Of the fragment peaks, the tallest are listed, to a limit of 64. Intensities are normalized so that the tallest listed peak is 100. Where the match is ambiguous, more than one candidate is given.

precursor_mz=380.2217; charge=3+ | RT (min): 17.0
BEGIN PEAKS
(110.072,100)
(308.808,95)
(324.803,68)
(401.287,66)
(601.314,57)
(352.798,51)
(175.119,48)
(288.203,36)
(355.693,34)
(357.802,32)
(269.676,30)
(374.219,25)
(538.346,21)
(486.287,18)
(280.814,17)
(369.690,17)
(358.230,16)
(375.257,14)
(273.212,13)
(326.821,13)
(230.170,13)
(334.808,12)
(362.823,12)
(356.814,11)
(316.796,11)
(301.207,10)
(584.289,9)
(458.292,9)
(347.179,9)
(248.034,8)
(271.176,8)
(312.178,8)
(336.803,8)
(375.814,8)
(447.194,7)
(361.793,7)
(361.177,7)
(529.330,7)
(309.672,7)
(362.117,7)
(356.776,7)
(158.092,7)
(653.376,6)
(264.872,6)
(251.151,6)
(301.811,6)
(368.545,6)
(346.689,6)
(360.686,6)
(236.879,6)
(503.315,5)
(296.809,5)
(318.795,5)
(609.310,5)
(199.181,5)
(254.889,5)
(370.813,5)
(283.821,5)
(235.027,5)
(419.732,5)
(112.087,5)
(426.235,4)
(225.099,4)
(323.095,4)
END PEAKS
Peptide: [TMT6plex]-AGQDHLLR, probability 99%
Formula: C46[13C]4H84N15[15N]O14 | Calculated mass: 1137.6457 Da | Precursor error: -2.2 ppm | Share of listed intensity explained: 50% | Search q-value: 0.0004 | Protein match: UDP-N-acetylhexosamine pyrophosphorylase-like protein 1 (Uap1l1, Q3TW96) | Location: 14-21 | Order not shown by the fragments: none
Peak identities: y1+ +R at 175.119; y2+ +L at 288.203; y3+ +L at 401.287; y4+ +H at 538.346; y4++ at 269.676; y5+ +D at 653.376; y7++ +GQ at 419.732; b1+ +[TMT6plex]-A at 301.207; b2+ +G at 358.230; b3+ +Q at 486.287; b4+ +D at 601.314; b5++ +H at 369.690; b6++ +L at 426.235; y1-NH3+ at 158.092; y2-NH3+ at 271.176; b4-NH3+ at 584.289; b5-H2O++ at 360.686; b5-NH3++ at 361.177; a1+ at 273.212; a3+ at 458.292; precursor-H2O+++ at 374.219; internal HL at 251.151; immonium H at 110.072; immonium R-NH3 at 112.087; whole tag at 230.170

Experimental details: The analysed material came from Mus musculus. The study compares brain proteomes of wobbler mice, a model of amyotrophic lateral sclerosis (ALS), with wild-type littermates. Samples were TMT-labelled, pooled and fractionated at high pH; each run is one fraction of the pooled mixture. Sample details: material: brain; tmt mix: wobbler and wild type; fraction: 5. Cleavage enzyme: trypsin. The experiment used Q Exactive as its mass spectrometer.